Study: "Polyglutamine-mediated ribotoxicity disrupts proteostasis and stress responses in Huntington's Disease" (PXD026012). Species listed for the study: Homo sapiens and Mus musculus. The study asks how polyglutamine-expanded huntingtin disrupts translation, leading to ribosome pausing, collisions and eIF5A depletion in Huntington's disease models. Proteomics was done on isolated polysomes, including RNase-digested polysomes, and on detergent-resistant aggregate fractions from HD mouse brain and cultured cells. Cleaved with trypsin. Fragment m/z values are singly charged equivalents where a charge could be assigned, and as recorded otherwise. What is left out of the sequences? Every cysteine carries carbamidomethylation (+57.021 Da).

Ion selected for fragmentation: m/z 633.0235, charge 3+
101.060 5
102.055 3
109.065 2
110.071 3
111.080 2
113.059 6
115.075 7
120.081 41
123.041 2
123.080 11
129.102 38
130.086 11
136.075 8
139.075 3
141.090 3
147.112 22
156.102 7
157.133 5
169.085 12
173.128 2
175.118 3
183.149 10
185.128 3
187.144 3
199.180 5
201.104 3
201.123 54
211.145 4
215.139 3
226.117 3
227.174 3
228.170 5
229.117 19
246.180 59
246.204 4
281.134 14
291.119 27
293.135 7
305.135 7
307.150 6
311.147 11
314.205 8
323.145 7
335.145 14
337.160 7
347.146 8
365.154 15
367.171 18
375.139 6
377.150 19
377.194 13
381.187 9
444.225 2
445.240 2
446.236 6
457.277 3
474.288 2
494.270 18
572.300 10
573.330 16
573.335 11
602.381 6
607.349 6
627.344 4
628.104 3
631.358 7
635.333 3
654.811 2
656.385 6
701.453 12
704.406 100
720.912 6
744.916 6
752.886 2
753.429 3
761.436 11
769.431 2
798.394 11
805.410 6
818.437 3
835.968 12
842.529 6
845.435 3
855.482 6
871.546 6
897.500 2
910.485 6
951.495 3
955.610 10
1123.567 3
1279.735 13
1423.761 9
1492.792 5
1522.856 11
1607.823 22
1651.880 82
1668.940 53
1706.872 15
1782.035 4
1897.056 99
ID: DIFNKGFGFGLVKLDVK
Match probability: 99%
PTMs: none
Elemental formula: C91H141N21O23
Calculated monoisotopic mass: 1896.0509 Da
Mass error: -1.2 ppm
Share of listed intensity explained: 46%
Backbone bonds with an ion: 10 of 16
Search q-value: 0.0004
Observed mass: 1896.049 Da
Stretches of unproven order: N4-K5, G6-F9, G10-L11, L14-D15
Assignments: precursor = 1897.056; b15 = 1651.880; y2 = 246.180; a2 = 201.123; y15 = 1668.940; Imm-F = 120.081; y1-18 = 129.102; y1 = 147.112; b2 = 229.117; y12 = 1279.735; y6 = 701.453; y1-17 = 130.086; y14^2 = 761.436; b13 = 1423.761; y12-18^2 = 631.358; y8 = 871.546; y5 = 602.381; y2-18 = 228.170; precursor-17^3 = 627.344; y16 = 1782.035; y4 = 474.288